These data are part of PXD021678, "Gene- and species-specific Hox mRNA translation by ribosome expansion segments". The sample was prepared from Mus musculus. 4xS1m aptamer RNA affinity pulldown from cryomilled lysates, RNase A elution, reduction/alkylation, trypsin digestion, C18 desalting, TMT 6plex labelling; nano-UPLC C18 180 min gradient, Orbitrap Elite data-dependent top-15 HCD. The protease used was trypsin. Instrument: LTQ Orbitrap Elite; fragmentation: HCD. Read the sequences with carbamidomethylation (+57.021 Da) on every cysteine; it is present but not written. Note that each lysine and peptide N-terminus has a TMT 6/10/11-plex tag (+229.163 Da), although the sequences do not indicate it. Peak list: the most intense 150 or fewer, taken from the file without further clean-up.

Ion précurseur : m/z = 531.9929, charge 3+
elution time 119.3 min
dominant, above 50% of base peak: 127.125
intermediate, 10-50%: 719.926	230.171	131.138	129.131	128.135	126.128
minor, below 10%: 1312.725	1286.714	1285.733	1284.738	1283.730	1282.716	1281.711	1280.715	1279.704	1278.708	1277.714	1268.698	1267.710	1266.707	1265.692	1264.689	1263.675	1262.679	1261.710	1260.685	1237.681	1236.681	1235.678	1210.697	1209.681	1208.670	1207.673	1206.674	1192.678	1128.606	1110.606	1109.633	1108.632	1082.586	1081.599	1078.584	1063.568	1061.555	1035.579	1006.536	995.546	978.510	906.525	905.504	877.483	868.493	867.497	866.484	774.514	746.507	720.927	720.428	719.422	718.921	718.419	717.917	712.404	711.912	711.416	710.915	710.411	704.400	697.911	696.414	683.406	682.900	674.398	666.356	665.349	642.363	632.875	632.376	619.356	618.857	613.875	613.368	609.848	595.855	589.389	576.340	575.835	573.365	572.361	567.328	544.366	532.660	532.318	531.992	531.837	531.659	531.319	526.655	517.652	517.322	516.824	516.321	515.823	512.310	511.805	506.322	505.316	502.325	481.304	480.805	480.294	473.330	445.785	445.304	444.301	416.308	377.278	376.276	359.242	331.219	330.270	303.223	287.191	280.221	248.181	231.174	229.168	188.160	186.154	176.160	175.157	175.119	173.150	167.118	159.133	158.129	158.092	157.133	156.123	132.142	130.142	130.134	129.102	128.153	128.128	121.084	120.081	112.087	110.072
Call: TLQKCEK
Match probability: 0.90
Modifications: only the fixed ones
Mass error: +2.5 ppm
Cleavages seen: 6 of 6
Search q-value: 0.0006
Protein: Heterochromatin protein 1-binding protein 3 (Hp1bp3, Q3TEA8)
Position in protein: 387-393
Peak identities: y1+ at 376.276 | y2+ at 505.316 | y3+ at 665.349 | y4++ at 511.805 | y5++ at 575.835 | y6++ at 632.376 | b1+ at 331.219 | b2+ at 444.301 | b3+ at 572.361 | b6++ at 609.848 | y5-NH3++ at 567.328 | a1+ at 303.223 | a2+ at 416.308 | a3+ at 544.366 | precursor+++ at 531.992 | intact tag at 230.171 | reporter ion at 126.128 | reporter ion at 127.125 | reporter ion at 128.128 | reporter ion at 128.135 | reporter ion at 129.131 | reporter ion at 130.134 | reporter ion at 130.142 | reporter ion at 131.138 | reporter ion M+1 at 132.142 | intact tag M+1 at 231.174 | y1+ M+1 at 377.278 | b2+ M+1 at 445.304 | y2+ M+1 at 506.322 | y4++ M+1 at 512.310 | b3+ M+1 at 573.365 | y5++ M+1 at 576.340 | y6++ M+1 at 632.875 | y3+ M+1 at 666.356